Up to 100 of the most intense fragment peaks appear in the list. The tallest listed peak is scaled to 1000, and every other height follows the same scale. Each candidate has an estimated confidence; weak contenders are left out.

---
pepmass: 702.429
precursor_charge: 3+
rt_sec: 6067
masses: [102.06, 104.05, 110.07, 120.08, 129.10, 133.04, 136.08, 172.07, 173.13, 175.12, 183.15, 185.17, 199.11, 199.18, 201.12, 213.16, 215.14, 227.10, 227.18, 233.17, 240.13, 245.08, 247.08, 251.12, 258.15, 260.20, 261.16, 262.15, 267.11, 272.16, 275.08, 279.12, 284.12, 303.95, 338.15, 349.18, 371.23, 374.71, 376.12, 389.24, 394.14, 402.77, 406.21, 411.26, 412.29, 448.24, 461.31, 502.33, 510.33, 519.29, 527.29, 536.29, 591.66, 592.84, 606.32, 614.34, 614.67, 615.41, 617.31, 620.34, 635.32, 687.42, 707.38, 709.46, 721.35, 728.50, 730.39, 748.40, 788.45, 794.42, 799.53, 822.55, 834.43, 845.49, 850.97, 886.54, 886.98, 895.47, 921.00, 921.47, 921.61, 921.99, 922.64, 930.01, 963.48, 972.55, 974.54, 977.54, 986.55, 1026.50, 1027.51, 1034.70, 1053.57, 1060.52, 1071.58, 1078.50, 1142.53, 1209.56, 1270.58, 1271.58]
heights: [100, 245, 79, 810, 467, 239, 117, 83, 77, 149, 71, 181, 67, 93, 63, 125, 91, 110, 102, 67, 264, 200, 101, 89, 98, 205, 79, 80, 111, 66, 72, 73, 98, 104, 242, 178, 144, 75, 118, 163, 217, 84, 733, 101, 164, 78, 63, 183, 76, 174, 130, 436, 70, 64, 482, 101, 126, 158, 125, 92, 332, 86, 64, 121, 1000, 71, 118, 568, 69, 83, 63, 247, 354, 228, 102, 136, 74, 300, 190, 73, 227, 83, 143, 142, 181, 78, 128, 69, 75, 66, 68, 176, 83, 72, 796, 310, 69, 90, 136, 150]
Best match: KLGIPVTIVLPEGTSVQVVR
Estimated confidence: 99%
PTMs: none | Formula: C96H169N25O27 | Theoretical neutral mass: 2104.2620 Da | Bonds covered: 9 of 19 | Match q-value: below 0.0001 | Protein match: Serine dehydratase-like (Sdsl, Q8R238) | Precursor neutral mass: 2104.265 Da
Explained peaks:
175.12  y1+
687.42  y6+
845.49  y8+
974.54  y9+
1071.58  y10+
536.29  y10++
592.84  y11++
412.29  b4+
709.46  b7+
822.55  b8+
921.61  b9+
461.31  b9++
1034.70  b10+
1053.57  y10-H2O+
527.29  y10-H2O++
402.77  b8-H2O++
102.06  imm E
Probable co-eluting peptide: EHAPSIIFMDEIDSIGSSR, 3+, precursor 702.01. Ions: y2+ 262.15, b2+ 267.11, b3+ 338.15, y3+ 349.18, y4+ 406.21, y5+ 519.29, y6+ 606.32, b6+ 635.32, y7+ 721.35, b7+ 748.40, y8+ 834.43, b8+ 895.47, y9+ 963.48, y10+ 1078.50, b11+ 1270.58

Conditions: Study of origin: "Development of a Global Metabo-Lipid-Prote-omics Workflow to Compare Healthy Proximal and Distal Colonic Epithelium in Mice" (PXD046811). Sample origin: Mus musculus. Conditions of this sample: genotype: wild type; health: healthy. Protease used: trypsin. The peptide ions were fragmented by HCD; the mass spectrometer was Q Exactive HF-X.